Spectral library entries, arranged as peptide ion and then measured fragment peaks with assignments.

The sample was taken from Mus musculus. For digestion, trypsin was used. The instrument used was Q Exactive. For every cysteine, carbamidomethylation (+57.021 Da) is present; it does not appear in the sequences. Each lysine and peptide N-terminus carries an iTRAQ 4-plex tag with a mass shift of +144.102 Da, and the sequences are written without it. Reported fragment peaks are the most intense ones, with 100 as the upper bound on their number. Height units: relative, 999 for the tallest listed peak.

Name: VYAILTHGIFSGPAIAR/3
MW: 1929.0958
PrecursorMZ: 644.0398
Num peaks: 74
101.07 51
102.06 92
104.05 41
109.56 45
109.77 55
109.82 47
110.07 58
110.07 999 H immonium
113.95 44
120.08 384 F immonium
121.70 55
124.33 52
132.08 49
136.08 320 Y immonium
136.08 48
141.10 53
145.11 289 intact tag
154.71 61
159.09 89
164.92 98
166.09 74
167.09 61 HG-CO internal
175.12 407 y1
178.21 240
183.11 86
184.06 62
190.86 74
194.09 66
195.08 91
195.09 203 HG internal
201.09 70
216.18 72 a1
219.02 76
244.18 132 b1
258.11 73
280.18 76
290.06 75
291.21 411
300.03 81
383.33 76
402.25 104
404.30 91
407.24 130 b2
433.00 99
444.26 89
471.78 197 b7²⁺
478.28 901 b3
498.38 76
500.29 463 b8²⁺
527.33 79 y5
542.84 123
563.36 115 a4
571.36 141
573.30 132
584.35 178 y6
591.36 655 b4
621.34 108
660.33 83
670.43 132
671.38 430 y7
704.45 249 b5
763.30 291
776.10 78
787.48 160 b6-H2O
805.50 130 b6
818.45 778 y8
862.37 159
931.54 280 y9
988.56 804 y10
1044.48 90
1125.61 178 y11
1340.76 93
1655.69 82
1816.75 91
Match probability: 0.99

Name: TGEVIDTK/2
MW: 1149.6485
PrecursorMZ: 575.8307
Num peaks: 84
110.07 29
136.07 12
145.11 220 intact tag
158.09 29
159.08 15 GE-CO internal
163.12 22
175.12 127
178.21 13
187.07 11 GE internal
216.18 20
218.16 129 a1
228.18 38
229.12 14 EV internal
244.18 18
246.16 104 b1
246.19 12
248.16 11
264.18 14
271.18 28
286.14 24 GEV internal
288.12 48
291.21 262 y1
292.18 15
303.18 18 b2
331.20 29
348.24 35
355.14 28
359.21 42
369.18 10
373.15 38
374.25 34 y2-H2O
378.25 60
383.14 15
387.19 29
390.26 11
391.26 33
392.26 999 y2
404.23 100 a3
414.21 11 b3-H2O
431.22 13
432.22 410 b3
435.75 14
436.25 24
450.24 11
489.28 38 y3-H2O
490.26 12 y3-NH3
503.29 74 a4
506.29 11
507.29 248 y3
531.29 262 b4
553.82 21
557.25 23
566.83 39 parent-H2O²⁺
602.36 14 y4-H2O
616.38 11 a5
620.37 159 y4
622.32 21
629.30 12
640.31 14
641.31 17
644.38 59 b5
646.33 95
719.44 101 y5
741.39 15 b6-H2O
744.33 11
754.39 14
759.40 216 b6
761.35 62
761.42 14
779.42 22
792.42 89
841.38 15
848.49 24 y6
858.41 89
878.46 16
887.50 12 y7-H2O
890.44 14
905.51 127 y7
907.45 62
962.52 21
988.54 51
1005.47 15
1005.57 12
1006.55 321
Match probability: 0.99

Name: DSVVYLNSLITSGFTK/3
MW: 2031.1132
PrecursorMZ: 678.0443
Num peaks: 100
102.06 43
110.07 122
120.08 191 F immonium
130.07 65
133.04 32
136.08 315 Y immonium
145.11 132 intact tag
155.08 43
156.08 42
159.09 193
163.12 48
169.13 45
171.08 47 TS-H2O internal
173.13 45 SL-CO internal
175.12 127
183.15 34
184.07 120 NS-H2O internal
187.14 45 IT-CO internal
189.09 31 TS internal
197.13 74 IT-H2O internal
201.12 41 SL internal
202.08 78 NS internal
215.14 72 IT internal
228.10 40
228.13 68 LN internal
228.18 66
249.16 39 YL-CO internal
260.14 37 b1
270.14 43
277.15 33 YL internal
291.21 497 y1
297.15 98 LNS-H2O internal
315.17 52 LNS internal
315.22 48
325.19 40
347.17 83 b2
354.69 54
373.26 35
384.23 39
391.20 36 YLN internal
392.26 427 y2
404.30 56
411.23 63
416.23 36
418.24 135 a3
428.23 67 b3-H2O
446.24 443 b3
460.22 39
502.76 203
505.35 35
511.77 145
517.31 84 a4
530.28 36
531.25 45
532.28 33
533.25 33
539.33 176 y3
543.30 56
545.31 999 b4
551.26 42
558.77 31
570.38 33
593.32 39
596.35 406 y4
601.37 37
612.34 32
632.32 63
661.43 35
665.38 39 y5-H2O
670.34 36
673.34 44
680.32 48
680.38 115 a5
683.39 458 y5
690.86 65
698.33 220
703.35 68
707.36 48
708.37 925 b5
766.42 88 y6-H2O
783.43 44
784.43 647 y6
787.47 43
811.41 95
816.44 44
819.44 40
821.45 349 b6
858.90 35
868.44 93
879.51 34 y7-H2O
887.48 49
897.52 284 y7
902.49 57
917.39 36
935.50 178 b7
943.95 62
988.52 33
1004.52 275 b8-H2O
1022.53 195 b8
1117.60 55 b9-H2O
Match probability: 0.99